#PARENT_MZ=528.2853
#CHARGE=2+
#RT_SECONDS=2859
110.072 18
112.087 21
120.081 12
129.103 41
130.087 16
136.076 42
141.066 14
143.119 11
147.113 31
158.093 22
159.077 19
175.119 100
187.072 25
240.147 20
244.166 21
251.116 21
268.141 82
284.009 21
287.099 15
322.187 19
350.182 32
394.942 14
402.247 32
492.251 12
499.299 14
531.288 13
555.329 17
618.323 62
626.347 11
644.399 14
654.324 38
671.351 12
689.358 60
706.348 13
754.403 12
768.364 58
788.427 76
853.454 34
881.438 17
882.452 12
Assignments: y1 +R (175.119) | y3 +NL (402.247) | y4 +E (531.288) | y5 +S (618.323) | y6 +A (689.358) | y7 +V (788.427) | b2 +[Gln->pyro-Glu]-QR (268.141) | b6 (654.324) | b7 +N (768.364) | y1-NH3 (158.093) | y6-H2O (671.351) | b2-NH3 (251.116) | b3-NH3 (350.182) | a2 (240.147) | internal-AS-H2O (141.066) | internal-AS (159.077) | R-NH3 immonium (112.087)
Match: [Gln->pyro-Glu]-QRVASENLR
Probability: 0.99
Chemical formula: C43H74N16O15
Calculated mass: 1054.5520 Da
Mass error: +3.9 ppm
Matched intensity: 61%
Protein: Nuclear mitotic apparatus protein 1 (NUMA1, Q14980)

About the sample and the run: Sample source (organism): Homo sapiens. Sample details: strain: HEK293T; material: cells; method: Q Exactive, data-dependent MS/MS. Digestion of the proteins employed trypsin. Fragmentation: HCD.